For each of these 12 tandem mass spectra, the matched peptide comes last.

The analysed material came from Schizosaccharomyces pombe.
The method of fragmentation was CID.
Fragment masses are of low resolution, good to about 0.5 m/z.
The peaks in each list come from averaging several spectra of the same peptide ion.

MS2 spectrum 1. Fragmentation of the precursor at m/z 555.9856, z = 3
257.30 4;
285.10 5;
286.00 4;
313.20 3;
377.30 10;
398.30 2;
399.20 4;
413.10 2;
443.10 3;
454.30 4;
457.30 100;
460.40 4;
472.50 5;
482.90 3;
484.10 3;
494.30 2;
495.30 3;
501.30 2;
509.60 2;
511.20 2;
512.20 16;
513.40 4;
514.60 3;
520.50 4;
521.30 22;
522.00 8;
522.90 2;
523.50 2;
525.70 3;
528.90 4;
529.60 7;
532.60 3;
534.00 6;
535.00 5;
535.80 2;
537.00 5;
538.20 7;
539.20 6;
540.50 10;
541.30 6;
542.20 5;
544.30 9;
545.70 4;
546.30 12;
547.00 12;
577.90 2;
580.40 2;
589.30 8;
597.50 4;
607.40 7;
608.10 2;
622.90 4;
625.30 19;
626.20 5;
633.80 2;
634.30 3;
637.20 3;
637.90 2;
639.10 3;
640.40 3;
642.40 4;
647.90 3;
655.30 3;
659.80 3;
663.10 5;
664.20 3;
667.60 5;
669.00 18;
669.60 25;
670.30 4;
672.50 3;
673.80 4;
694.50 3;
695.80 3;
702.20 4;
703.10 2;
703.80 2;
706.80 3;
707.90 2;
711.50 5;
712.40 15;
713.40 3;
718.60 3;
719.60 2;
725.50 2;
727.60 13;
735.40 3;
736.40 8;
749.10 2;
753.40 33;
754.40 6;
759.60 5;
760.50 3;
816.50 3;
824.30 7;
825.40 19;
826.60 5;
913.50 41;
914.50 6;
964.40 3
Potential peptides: {"IVGELLQPGGIEALEK": "99%"}
PTMs: none
Monoisotopic mass: 1664.9349 Da
Bond coverage: 6 of 15
Residues the ladder does not order: I1-V2, G3-E4, G9-I11, E12-K16
Peaks accounted for: 457.30 = y9²⁺ | 913.50 = y9 | 753.40 = b7 | 521.30 = y10²⁺ | 625.30 = b6 | 512.20 = b5 or y10-H2O²⁺ | 727.60 = y14²⁺ | 377.30 = b7²⁺ | 589.30 = y5 | 736.40 = b7-NH3 | 914.50 = y9 isotope | 754.40 = b7 isotope | 626.20 = b6 isotope | 399.20 = b4 | 816.50 = y8

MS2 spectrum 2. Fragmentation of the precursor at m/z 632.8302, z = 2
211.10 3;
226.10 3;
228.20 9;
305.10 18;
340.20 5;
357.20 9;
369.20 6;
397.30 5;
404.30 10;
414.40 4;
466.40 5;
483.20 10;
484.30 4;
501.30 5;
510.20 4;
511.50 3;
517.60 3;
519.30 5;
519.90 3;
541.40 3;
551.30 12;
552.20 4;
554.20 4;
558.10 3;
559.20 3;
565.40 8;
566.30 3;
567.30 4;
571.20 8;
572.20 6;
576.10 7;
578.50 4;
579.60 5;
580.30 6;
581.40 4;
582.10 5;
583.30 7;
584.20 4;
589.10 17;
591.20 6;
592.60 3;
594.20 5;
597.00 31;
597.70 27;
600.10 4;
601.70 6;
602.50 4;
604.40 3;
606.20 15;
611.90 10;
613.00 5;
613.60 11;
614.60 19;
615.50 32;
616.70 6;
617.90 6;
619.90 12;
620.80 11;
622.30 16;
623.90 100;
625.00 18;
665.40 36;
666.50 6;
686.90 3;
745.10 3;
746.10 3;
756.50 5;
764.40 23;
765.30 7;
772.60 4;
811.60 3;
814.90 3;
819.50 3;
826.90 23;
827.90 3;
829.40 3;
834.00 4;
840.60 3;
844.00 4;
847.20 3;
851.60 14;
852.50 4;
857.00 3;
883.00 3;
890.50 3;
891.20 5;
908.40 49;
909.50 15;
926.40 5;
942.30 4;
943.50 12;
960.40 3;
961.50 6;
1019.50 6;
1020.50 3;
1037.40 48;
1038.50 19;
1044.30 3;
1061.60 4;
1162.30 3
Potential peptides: {"LNEGSVNFVTGK": "99%"}
PTMs: none
Monoisotopic mass: 1263.6459 Da
Bond coverage: 9 of 11
Residues the ladder does not order: L1-N2, G11-K12
Peaks accounted for: 623.90 = precursor-H2O²⁺ | 908.40 = y9 | 1037.40 = y10 | 665.40 = y6 | 764.40 = y7 | 1038.50 = y10 isotope | 305.10 = y3 | 909.50 = y9 isotope | 851.60 = y8 | 551.30 = y5 | 943.50 = b9-NH3 | 483.20 = b5-H2O | 404.30 = y4 | 357.20 = b3 | 228.20 = b2 | 765.30 = y7 isotope | 583.30 = b6-NH3 | 666.50 = y6 isotope | 1019.50 = y10-H2O | 501.30 = b5 | 340.20 = b3-NH3 | 852.50 = y8 isotope | 1061.60 = b10 | 552.20 = y5 isotope | 890.50 = y9-H2O | 960.40 = b9 | 211.10 = b2-NH3

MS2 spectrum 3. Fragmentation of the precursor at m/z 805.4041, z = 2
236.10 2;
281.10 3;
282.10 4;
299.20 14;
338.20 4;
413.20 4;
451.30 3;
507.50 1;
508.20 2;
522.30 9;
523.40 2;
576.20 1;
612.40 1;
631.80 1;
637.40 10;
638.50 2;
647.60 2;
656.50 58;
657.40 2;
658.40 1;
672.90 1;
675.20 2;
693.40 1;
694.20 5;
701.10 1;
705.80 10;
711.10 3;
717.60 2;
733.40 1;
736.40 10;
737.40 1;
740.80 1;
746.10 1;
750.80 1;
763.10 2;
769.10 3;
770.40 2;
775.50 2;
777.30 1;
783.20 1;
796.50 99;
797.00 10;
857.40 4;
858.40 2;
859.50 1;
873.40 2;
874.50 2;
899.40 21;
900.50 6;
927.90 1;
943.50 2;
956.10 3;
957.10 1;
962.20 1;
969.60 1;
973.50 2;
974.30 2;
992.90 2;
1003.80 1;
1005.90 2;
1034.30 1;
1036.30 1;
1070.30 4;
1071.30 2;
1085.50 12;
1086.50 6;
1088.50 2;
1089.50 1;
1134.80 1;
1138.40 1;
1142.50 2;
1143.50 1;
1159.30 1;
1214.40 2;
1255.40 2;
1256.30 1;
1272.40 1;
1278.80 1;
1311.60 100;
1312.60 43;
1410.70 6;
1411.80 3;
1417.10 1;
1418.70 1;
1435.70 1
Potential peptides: {"QAVPEWYVDALYR": "99%"}
PTMs: none
Monoisotopic mass: 1608.7936 Da
Bond coverage: 9 of 12
Residues the ladder does not order: Q1-A2, P4-E5, Y12-R13
Peaks accounted for: 1311.60 = y10 | 796.50 = precursor-H2O²⁺ | 656.50 = y10²⁺ | 1312.60 = y10 isotope | 899.40 = y7 | 299.20 = b3 | 1085.50 = y8 | 637.40 = y5 | 705.80 = y11²⁺ | 736.40 = y6 | 522.30 = y4 | 900.50 = y7 isotope | 1086.50 = y8 isotope | 1410.70 = y11 | 694.20 = b6-NH3 | 338.20 = y2 | 857.40 = b7-NH3 | 282.10 = b3-NH3 | 281.10 = b3-H2O | 1411.80 = y11 isotope | 451.30 = y3 | 508.20 = b5-NH3 | 858.40 = b7-NH3 isotope | 1142.50 = b10-NH3 | 638.50 = y5 isotope | 523.40 = y4 isotope | 737.40 = y6 isotope | 1143.50 = b10-NH3 isotope

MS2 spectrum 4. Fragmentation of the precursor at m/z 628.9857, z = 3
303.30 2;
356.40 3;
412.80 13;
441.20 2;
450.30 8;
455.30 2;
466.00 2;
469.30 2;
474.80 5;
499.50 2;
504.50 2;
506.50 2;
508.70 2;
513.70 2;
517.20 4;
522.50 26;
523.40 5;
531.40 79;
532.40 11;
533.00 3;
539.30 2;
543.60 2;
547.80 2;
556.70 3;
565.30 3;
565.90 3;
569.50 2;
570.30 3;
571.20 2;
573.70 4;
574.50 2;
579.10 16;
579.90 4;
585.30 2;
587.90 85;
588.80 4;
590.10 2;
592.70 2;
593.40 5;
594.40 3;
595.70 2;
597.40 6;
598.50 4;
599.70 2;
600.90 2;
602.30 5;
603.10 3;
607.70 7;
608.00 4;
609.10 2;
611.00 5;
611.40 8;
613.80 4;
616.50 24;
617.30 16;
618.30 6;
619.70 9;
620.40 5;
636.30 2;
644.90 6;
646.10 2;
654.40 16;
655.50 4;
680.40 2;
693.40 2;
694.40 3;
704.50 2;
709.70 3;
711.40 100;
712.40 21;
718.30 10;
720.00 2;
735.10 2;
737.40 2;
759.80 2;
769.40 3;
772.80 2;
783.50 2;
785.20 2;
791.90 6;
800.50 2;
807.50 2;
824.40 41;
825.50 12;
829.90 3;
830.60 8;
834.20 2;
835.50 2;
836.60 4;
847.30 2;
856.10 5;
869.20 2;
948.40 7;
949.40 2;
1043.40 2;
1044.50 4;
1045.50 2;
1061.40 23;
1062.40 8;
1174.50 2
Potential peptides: {"QPVFM[+15.9949]TNNLIGGFFQR": "99%"}
PTMs: oxidation on M5
Monoisotopic mass: 1883.9352 Da
Bond coverage: 8 of 15
Residues the ladder does not order: Q1-P2, V3-N8, Q15-R16
Peaks accounted for: 711.40 = y6 | 587.90 = b10²⁺ | 531.40 = b9²⁺ | 824.40 = y7 | 522.50 = b9-H2O²⁺ | 616.50 = b11²⁺ | 1061.40 = b9 | 712.40 = y6 isotope | 654.40 = y5 | 579.10 = b10-H2O²⁺ | 412.80 = y7²⁺ | 825.50 = y7 isotope | 718.30 = b13²⁺ | 1062.40 = b9 isotope | 830.60 = y14²⁺ | 450.30 = y3 | 948.40 = b8 | 597.40 = y4 | 655.50 = y5 isotope | 1174.50 = b10 | 949.40 = b8 isotope | 303.30 = y2

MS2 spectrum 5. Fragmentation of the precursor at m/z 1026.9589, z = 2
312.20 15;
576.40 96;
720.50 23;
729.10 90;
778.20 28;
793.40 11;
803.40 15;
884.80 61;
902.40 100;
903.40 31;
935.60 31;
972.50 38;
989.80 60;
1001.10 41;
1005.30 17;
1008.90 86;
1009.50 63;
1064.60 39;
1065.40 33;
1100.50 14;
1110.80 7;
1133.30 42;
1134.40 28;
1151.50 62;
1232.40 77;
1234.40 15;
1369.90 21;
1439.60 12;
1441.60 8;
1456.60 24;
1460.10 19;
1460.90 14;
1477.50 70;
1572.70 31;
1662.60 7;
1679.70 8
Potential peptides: {"Q[-17.0265]SSPVDSHNESPNDTTINK": "99%"}
PTMs: cyclisation to pyroglutamate on Q1
Monoisotopic mass: 2051.9032 Da
Bond coverage: 9 of 18
Residues the ladder does not order: Q1-S3, P4-D6, P12-D14, I17-K19
Peaks accounted for: 902.40 = y8 | 576.40 = y5 | 729.10 = y13²⁺ | 1232.40 = y11 | 1477.50 = b14 | 1151.50 = b11 | 884.80 = y16²⁺ | 989.80 = y9 | 1064.60 = b10 | 1065.40 = b10 isotope | 935.60 = b9 | 903.40 = y8 isotope | 1456.60 = y13 | 1369.90 = y12 | 803.40 = b8-H2O | 1100.50 = y10-H2O | 1439.60 = y13-NH3 | 793.40 = a8 | 1679.70 = b16 | 1662.60 = b16-NH3

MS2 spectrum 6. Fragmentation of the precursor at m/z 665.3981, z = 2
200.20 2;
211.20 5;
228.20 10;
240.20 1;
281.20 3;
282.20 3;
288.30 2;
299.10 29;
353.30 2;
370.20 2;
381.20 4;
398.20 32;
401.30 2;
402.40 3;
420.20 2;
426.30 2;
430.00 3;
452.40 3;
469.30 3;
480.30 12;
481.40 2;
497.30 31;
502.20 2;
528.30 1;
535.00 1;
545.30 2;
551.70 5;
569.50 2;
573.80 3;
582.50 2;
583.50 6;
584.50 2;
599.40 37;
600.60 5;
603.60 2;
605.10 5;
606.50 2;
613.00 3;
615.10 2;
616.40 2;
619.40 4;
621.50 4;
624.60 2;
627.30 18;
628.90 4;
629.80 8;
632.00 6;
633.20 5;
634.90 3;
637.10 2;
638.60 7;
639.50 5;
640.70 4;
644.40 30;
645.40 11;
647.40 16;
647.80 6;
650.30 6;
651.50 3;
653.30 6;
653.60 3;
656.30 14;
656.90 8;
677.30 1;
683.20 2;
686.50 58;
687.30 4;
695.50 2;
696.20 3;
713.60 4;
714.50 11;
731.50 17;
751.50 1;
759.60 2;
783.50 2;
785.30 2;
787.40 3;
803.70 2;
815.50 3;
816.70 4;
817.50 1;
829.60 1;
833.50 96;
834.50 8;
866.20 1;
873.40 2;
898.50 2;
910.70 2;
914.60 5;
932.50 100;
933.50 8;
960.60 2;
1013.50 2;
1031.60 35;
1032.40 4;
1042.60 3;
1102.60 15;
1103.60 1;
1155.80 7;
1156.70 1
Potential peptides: {"NLAVVFSPTLIR": "99%"}
PTMs: none
Monoisotopic mass: 1328.7816 Da
Bond coverage: 9 of 11
Residues the ladder does not order: N1-L2, P8-T9
Peaks accounted for: 932.50 = y8 | 833.50 = y7 | 686.50 = y6 | 599.40 = y5 | 1031.60 = y9 | 398.20 = b4 | 497.30 = b5 | 644.40 = b6 | 299.10 = b3 | 627.30 = b6-NH3 | 731.50 = b7 | 1102.60 = y10 | 656.30 = precursor-H2O²⁺ | 480.30 = b5-NH3 | 645.40 = b6 isotope | 714.50 = b7-NH3 | 228.20 = b2 | 834.50 = y7 isotope | 933.50 = y8 isotope | 1155.80 = b11 | 600.60 = y5 isotope | 914.60 = y8-H2O | 211.20 = b2-NH3 | 381.20 = b4-NH3 | 1032.40 = y9 isotope | 815.50 = y7-H2O | 1042.60 = b10 | 281.20 = b3-H2O | 469.30 = a5 | 370.20 = a4 | 481.40 = b5-NH3 isotope | 288.30 = y2 | 401.30 = y3 | 1156.70 = b11 isotope | 1103.60 = y10 isotope

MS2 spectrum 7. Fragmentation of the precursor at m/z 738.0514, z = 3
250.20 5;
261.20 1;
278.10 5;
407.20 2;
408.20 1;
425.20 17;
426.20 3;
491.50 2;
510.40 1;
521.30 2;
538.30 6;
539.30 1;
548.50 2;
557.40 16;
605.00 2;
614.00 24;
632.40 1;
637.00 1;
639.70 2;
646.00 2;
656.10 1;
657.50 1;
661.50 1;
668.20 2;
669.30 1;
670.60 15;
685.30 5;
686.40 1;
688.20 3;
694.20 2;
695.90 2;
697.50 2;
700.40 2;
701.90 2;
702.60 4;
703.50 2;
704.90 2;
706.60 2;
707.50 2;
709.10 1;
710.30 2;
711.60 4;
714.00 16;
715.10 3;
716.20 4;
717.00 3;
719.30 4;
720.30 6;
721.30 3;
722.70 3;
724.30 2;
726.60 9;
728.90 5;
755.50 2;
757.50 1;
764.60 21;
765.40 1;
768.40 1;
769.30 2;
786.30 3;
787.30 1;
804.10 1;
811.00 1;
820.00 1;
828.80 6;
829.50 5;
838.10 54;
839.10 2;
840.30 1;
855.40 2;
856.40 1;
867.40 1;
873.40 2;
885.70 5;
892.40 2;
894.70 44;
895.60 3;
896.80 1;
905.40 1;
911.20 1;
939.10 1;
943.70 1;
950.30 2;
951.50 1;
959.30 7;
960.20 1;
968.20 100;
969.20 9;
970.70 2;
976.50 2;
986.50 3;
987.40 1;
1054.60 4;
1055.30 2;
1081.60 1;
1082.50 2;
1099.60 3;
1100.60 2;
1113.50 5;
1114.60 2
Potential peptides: {"NYFLFTSLLPSTATGSVHTR": "99%"}
PTMs: none
Monoisotopic mass: 2211.1324 Da
Bond coverage: 8 of 19
Residues the ladder does not order: N1-Y2, P10-R20
Peaks accounted for: 968.20 = y18²⁺ | 838.10 = y16²⁺ | 894.70 = y17²⁺ | 614.00 = y12²⁺ | 764.60 = y15²⁺ | 425.20 = b3 | 557.40 = y11²⁺ | 714.00 = y14²⁺ | 670.60 = y13²⁺ | 538.30 = b4 | 685.30 = b5 | 278.10 = b2 | 1113.50 = y11 | 250.20 = a2 | 986.50 = b8 | 1099.60 = b9 | 786.30 = b6 | 426.20 = b3 isotope | 873.40 = b7 | 1114.60 = y11 isotope | 1100.60 = b9 isotope | 686.40 = b5 isotope | 539.30 = b4 isotope | 787.30 = b6 isotope | 987.40 = b8 isotope

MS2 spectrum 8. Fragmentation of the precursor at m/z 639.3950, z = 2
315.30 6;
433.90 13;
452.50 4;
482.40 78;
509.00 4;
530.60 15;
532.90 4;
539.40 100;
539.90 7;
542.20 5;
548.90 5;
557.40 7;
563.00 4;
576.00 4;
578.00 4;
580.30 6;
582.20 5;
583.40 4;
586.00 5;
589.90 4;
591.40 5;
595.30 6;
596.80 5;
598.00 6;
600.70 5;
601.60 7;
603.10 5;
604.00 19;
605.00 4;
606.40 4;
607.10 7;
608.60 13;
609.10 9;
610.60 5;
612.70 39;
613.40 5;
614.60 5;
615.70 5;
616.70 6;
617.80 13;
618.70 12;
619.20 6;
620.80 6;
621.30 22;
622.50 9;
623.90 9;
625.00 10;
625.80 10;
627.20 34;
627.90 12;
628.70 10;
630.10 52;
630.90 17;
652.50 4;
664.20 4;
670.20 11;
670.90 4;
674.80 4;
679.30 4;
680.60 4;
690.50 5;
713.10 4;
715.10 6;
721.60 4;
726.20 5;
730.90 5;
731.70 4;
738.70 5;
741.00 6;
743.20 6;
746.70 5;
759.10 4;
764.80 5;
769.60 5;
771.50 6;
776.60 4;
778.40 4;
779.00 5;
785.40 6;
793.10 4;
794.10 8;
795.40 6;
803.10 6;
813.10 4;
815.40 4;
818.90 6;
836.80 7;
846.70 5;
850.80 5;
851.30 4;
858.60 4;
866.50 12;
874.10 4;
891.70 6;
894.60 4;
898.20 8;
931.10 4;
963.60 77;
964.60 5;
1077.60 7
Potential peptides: {"SLNPPVLPTLVK": "98%"}
PTMs: none
Monoisotopic mass: 1276.7755 Da
Bond coverage: 5 of 11
Residues the ladder does not order: S1-L2, P5-V6, P8-K12
Peaks accounted for: 539.40 = y10²⁺ | 482.40 = y9²⁺ | 963.60 = y9 | 630.10 = precursor-H2O²⁺ | 433.90 = y8²⁺ | 866.50 = y8 | 670.20 = y6 | 557.40 = y5 | 1077.60 = y10 | 964.60 = y9 isotope

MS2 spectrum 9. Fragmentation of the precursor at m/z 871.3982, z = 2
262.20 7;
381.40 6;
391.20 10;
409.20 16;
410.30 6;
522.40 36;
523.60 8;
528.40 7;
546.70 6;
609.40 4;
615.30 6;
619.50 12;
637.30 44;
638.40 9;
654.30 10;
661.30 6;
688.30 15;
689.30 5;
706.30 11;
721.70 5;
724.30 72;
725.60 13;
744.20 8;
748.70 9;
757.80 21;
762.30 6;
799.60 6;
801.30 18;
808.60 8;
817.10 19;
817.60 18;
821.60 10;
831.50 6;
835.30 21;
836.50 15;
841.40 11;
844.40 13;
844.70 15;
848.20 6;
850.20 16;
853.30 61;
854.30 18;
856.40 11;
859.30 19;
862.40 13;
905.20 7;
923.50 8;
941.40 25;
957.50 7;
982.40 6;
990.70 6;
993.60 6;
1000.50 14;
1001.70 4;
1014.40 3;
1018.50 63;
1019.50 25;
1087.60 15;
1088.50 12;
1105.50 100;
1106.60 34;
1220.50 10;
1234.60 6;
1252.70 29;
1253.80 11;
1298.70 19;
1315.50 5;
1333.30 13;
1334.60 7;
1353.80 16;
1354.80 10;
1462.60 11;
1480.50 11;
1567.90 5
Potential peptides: {"LDC[+57.0215]TFSFFSDLFSR": "99%"}
PTMs: carbamidomethylation on C3
Monoisotopic mass: 1740.7818 Da
Bond coverage: 7 of 13
Residues the ladder does not order: L1-C3, F7-D10, S13-R14
Peaks accounted for: 1105.50 = y9 | 724.30 = b6 or y6 | 1018.50 = y8 | 853.30 = b7-H2O | 637.30 = y5 or b5 | 522.40 = y4 | 1106.60 = y9 isotope | 1252.70 = y10 | 1019.50 = y8 isotope | 854.30 = b7-H2O isotope | 409.20 = y3 | 1353.80 = y11 | 1087.60 = y9-H2O or b9-H2O | 1000.50 = y8-H2O or b8-H2O | 862.40 = precursor-H2O²⁺ | 1462.60 = b12-H2O | 706.30 = b6-H2O | 1253.80 = y10 isotope | 1354.80 = y11 isotope | 391.20 = y3-H2O | 1220.50 = b10 | 523.60 = y4 isotope | 262.20 = y2 | 1234.60 = y10-H2O | 410.30 = y3 isotope | 1315.50 = b11-H2O | 609.40 = a5

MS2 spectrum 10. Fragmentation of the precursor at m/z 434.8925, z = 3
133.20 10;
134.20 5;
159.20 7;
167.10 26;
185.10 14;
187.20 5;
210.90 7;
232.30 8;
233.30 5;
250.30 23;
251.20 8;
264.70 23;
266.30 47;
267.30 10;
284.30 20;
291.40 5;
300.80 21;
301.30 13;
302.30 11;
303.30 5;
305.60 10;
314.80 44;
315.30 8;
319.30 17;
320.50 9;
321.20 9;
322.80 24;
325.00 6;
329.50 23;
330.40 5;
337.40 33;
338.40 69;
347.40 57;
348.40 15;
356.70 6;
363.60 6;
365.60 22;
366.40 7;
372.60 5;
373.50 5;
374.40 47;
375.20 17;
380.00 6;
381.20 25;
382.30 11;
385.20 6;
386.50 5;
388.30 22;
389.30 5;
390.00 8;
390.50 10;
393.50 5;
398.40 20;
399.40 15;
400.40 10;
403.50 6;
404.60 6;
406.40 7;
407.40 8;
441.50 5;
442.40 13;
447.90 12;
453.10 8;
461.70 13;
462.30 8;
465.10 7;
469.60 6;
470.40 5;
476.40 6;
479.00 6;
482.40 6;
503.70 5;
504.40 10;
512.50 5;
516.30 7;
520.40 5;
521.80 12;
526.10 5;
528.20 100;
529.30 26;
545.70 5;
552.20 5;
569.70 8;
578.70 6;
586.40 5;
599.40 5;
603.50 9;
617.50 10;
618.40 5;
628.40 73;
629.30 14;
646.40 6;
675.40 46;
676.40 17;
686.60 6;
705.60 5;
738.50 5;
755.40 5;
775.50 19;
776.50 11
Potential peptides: {"RIDGWFFSFK": "99%"}
PTMs: none
Monoisotopic mass: 1301.6557 Da
Bond coverage: 5 of 9
Residues the ladder does not order: R1-D3, S8-K10
Peaks accounted for: 528.20 = y4 | 628.40 = b5 | 338.40 = y5²⁺ | 675.40 = y5 | 314.80 = b5²⁺ | 529.30 = y4 isotope | 381.20 = y3 | 388.30 = b6²⁺ | 775.50 = b6 | 676.40 = y5 isotope | 629.30 = b5 isotope | 461.70 = b7²⁺ | 442.40 = b4 | 776.50 = b6 isotope | 159.20 = immonium W | 385.20 = b3

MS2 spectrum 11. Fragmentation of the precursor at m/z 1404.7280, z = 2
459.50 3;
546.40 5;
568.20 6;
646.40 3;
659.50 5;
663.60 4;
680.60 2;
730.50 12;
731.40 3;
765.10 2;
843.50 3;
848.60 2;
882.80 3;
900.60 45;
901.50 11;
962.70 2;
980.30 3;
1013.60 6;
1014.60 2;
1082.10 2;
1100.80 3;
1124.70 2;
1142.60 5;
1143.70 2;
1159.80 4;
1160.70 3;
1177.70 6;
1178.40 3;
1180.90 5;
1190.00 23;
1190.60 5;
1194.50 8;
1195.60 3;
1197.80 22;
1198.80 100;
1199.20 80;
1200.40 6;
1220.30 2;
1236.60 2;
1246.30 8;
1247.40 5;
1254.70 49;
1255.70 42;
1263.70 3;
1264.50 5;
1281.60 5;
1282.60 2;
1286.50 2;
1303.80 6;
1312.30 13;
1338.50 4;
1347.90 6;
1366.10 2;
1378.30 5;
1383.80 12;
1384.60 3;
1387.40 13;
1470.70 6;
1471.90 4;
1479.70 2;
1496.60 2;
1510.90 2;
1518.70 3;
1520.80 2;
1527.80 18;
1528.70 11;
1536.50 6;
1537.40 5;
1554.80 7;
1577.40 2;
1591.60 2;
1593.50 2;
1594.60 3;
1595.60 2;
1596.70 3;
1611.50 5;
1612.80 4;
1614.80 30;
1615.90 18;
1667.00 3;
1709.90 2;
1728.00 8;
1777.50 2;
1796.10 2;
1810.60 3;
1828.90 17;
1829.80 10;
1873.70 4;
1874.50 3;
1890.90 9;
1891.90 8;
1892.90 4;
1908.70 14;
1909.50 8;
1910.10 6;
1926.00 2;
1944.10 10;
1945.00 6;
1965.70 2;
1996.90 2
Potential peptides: {"NANLPGLNADTLSGSEGPSIGIALSGGGLR": "99%"}
PTMs: none
Monoisotopic mass: 2807.4413 Da
Bond coverage: 18 of 29
Residues the ladder does not order: N1-A2, N3-L4, P5-A9, S25-R30
Peaks accounted for: 1198.80 = y26²⁺ | 1254.70 = y14 | 900.60 = y10 | 1255.70 = y14 isotope | 1614.80 = y18 | 1190.00 = y26-H2O²⁺ or y26-NH3²⁺ | 1197.80 = y13 | 1527.80 = y17 | 1615.90 = y18 isotope | 1828.90 = y20 | 1908.70 = b20 | 1312.30 = y28²⁺ | 730.50 = y8 | 1383.80 = y15 | 901.50 = y10 isotope | 1528.70 = y17 isotope | 1829.80 = y20 isotope | 1944.10 = y21 | 1890.90 = b20-H2O | 1909.50 = b20 isotope | 1194.50 = b12 | 1728.00 = y19 | 1554.80 = b16 | 1945.00 = y21 isotope | 1177.70 = b12-NH3 | 1470.70 = y16 | 1013.60 = y11 | 1264.50 = b13-NH3 | 659.50 = y7 | 546.40 = y6 | 1281.60 = b13 | 843.50 = y9 | 731.40 = y8 isotope | 1594.60 = b17-NH3 | 1263.70 = b13-H2O | 1195.60 = b12 isotope | 1100.80 = y12 | 1014.60 = y11 isotope | 848.60 = b9-NH3 | 1282.60 = b13 isotope | 1595.60 = b17-NH3 isotope | 1709.90 = y19-H2O | 1236.60 = y14-H2O | 1926.00 = y21-H2O

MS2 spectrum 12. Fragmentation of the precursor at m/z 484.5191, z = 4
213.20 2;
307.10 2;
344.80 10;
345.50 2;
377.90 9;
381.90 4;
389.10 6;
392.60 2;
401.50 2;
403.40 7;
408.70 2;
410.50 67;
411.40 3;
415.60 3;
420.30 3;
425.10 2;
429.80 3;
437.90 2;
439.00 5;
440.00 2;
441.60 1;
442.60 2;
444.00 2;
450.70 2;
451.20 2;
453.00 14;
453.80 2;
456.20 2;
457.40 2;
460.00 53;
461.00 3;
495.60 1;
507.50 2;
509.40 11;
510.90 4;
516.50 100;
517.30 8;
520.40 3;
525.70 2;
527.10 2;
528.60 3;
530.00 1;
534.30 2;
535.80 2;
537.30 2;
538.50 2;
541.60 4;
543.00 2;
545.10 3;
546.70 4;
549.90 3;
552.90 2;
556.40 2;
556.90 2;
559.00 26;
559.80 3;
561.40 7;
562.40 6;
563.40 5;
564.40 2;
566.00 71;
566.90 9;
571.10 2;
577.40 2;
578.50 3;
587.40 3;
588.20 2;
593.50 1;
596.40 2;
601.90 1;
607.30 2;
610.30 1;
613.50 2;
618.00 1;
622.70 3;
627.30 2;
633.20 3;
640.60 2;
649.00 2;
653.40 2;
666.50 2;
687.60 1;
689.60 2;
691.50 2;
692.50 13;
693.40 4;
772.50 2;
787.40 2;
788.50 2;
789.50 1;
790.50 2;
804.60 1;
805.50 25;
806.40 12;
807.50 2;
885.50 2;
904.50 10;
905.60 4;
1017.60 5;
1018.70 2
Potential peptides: {"KAEHLEPLLNVSSSVPSK": "95%"}
PTMs: none
Monoisotopic mass: 1934.0473 Da
Bond coverage: 4 of 17
Residues the ladder does not order: K1-P7, V11-K18
Peaks accounted for: 516.50 = b9²⁺ | 566.00 = y11²⁺ | 460.00 = b8²⁺ | 805.50 = b7 | 453.00 = y9²⁺ | 806.40 = b7 isotope | 509.40 = y10²⁺ | 904.50 = y9 | 344.80 = b9³⁺ | 561.40 = b5-H2O | 1017.60 = y10 | 905.60 = y9 isotope | 1018.70 = y10 isotope | 790.50 = y8 | 787.40 = b7-H2O